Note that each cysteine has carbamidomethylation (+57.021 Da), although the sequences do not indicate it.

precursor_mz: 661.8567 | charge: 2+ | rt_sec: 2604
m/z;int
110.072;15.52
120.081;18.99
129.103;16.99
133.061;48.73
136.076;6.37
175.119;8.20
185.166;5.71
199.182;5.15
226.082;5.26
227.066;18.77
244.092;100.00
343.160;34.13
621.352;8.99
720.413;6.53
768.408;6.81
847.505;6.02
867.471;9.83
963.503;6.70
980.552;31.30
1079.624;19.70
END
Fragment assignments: 768.408 = y6; 867.471 = y7; 980.552 = y8; 1079.624 = y9; 244.092 = b2; 343.160 = b3; 963.503 = b8; 226.082 = b2-H2O; 227.066 = b2-NH3; 110.072 = imm H
Ranking:
1. DQVIVRHDLID (tentative, 50%)
2. DQVIVRHDLLD (tentative, 50%)
The sequence fits with Ile and with Leu.
Precursor neutral mass: 1321.699 Da

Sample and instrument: This sample is of Microbacterium sp. origin. The proteins were cleaved with trypsin. Acquisition instrument: Q Exactive HF.